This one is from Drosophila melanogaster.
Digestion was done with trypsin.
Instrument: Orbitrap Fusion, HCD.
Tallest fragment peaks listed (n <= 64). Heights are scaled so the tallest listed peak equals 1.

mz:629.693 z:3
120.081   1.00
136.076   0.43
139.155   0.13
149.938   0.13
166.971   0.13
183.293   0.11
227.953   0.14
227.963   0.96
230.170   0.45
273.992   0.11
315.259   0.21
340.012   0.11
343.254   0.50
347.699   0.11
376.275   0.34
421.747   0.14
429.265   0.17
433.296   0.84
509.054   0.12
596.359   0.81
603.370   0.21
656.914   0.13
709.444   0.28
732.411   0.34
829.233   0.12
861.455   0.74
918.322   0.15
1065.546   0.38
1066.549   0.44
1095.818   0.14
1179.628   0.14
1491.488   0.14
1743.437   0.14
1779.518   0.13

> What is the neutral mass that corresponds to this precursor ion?
That works out to 1886.057 Da: (m/z − 1.00728) × 3.

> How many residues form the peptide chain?
A total of 12 residues.

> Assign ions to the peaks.
120.08 imm. F | 136.08 imm. Y | 230.17 tag ion | 315.26 a1 | 343.25 b1 | 376.28 y1 | 433.30 y2 | 596.36 y3 | 603.37 b3 | 709.44 y4 | 732.41 b4 | 861.46 b5 | 1065.55 b7 | 1066.55 b7 M+1

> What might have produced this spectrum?
[TMT6plex]-LPYEEFGLLYGK[TMT6plex] [0.99]

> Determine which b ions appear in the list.
b1, b3, b4, b5 and b7.